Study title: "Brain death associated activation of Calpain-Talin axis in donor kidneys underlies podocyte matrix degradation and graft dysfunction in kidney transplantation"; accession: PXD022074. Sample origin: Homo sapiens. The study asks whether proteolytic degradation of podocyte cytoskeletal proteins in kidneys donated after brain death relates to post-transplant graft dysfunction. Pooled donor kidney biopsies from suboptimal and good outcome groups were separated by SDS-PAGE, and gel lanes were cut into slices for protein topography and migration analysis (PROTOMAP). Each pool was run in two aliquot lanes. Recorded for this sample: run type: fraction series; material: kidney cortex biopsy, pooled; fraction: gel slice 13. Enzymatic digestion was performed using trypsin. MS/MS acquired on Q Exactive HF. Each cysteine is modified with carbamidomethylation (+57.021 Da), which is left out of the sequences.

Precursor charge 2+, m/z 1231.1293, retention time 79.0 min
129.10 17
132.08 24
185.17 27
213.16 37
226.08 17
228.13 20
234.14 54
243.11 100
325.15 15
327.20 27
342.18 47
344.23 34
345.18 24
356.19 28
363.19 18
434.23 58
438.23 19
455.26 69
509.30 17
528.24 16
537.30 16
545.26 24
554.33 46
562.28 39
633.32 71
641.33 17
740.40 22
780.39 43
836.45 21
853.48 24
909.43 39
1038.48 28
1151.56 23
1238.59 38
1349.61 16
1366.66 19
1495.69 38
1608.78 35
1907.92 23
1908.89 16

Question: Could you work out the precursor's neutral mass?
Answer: 2460.244 Da, obtained as 2 × (m/z − 1.00728).

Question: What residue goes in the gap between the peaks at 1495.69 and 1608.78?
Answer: The spacing of 113.09 matches leucine or isoleucine (L/I), whose residue mass is 113.08.

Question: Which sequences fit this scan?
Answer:
1. VLNQVADLLEQSLEEFAQAESK | 99%

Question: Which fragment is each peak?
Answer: y1-H2O at 129.10, a2 at 185.17, b2 at 213.16, internal LN at 228.13, y2 at 234.14, internal NQ at 243.11, b3 at 327.20, internal NQV at 342.18, y3-H2O at 345.18, internal LNQ at 356.19, y3 at 363.19, y4 at 434.23, b4-NH3 at 438.23, b4 at 455.26, b5-NH3 at 537.30, y5-NH3 at 545.26, b5 at 554.33, y5 at 562.28, y6 at 633.32, b7 at 740.40, y7 at 780.39, b8-NH3 at 836.45, b8 at 853.48, y8 at 909.43, y9 at 1038.48, y10 at 1151.56, y11 at 1238.59, y12 at 1366.66, y13 at 1495.69, y14 at 1608.78, y17 at 1907.92

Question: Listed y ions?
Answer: y2, y3, y4, y5, y6, y7, y8, y9, y10, y11, y12, y13, y14 and y17.

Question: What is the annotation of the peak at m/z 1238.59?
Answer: m/z 1238.59 is identified as y11, representing the last 11 residues (SLEEFAQAESK), charge 1+.